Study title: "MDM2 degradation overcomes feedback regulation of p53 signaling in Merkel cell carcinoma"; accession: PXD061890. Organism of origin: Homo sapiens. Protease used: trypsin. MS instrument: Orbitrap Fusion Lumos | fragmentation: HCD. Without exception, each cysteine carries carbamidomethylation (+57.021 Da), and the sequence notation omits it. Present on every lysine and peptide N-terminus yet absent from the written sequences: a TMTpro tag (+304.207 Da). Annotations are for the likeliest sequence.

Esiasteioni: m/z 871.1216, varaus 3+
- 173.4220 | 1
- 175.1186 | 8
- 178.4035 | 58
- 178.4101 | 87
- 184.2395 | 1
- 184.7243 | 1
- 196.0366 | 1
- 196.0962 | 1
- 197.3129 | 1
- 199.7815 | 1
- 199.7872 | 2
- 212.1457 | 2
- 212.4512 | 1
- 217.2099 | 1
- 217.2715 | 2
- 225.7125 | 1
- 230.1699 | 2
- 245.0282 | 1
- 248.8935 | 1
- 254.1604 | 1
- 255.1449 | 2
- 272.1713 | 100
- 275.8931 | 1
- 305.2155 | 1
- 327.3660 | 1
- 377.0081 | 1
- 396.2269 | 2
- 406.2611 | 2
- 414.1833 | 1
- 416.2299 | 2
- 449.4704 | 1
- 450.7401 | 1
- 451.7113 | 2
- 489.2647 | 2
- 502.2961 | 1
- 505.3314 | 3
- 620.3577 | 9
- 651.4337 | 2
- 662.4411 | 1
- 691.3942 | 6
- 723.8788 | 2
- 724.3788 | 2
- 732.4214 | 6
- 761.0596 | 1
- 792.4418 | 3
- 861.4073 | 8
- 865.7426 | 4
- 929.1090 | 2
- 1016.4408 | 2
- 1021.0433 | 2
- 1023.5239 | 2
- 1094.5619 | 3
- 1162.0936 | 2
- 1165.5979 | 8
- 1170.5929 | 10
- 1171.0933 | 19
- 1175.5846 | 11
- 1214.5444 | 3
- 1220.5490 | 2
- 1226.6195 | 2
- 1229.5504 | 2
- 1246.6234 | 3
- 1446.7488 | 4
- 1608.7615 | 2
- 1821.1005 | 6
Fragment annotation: y1 +R at 175.1186 | y2 +P at 272.1713 | y6(2+) at 502.2961 | y11 at 1446.7488 | y11(2+) at 723.8788 | b1 +T at 406.2611 | b2 +V at 505.3314 | b3 +N[+0.9840] at 620.3577 | b4 +A at 691.3942 | b5 +T at 792.4418 | b8 +GSS at 1023.5239 | b9 +A at 1094.5619 | b10 +A at 1165.5979 | b15 at 1608.7615 | b16(2+) +K at 1021.0433 | b19(2+) +PSD at 1170.5929 | y2-H2O at 254.1604 | y2-NH3 at 255.1449 | int SDKP at 732.4214 | tag ion at 305.2155 | y11(2+) M+1 at 724.3788 | b19(2+) M+1 at 1171.0933
First choice: TVN[+0.9840]ATGSSAAPGSSDKPSDPR
P(correct): 0.99
Competing matches: n/a
Chemical formula: C96[13C]14H181N27[15N]4O41
Monoisotopic mass: 2610.3382 Da
Precursor error: +1.8 ppm
Share of listed intensity explained: 46%
Backbone bonds with an ion: 12 of 20
Taxon: Homo sapiens
Observed mass: 2610.343 Da
Order taken from the database: G6-S8, P11-D15, P17-D19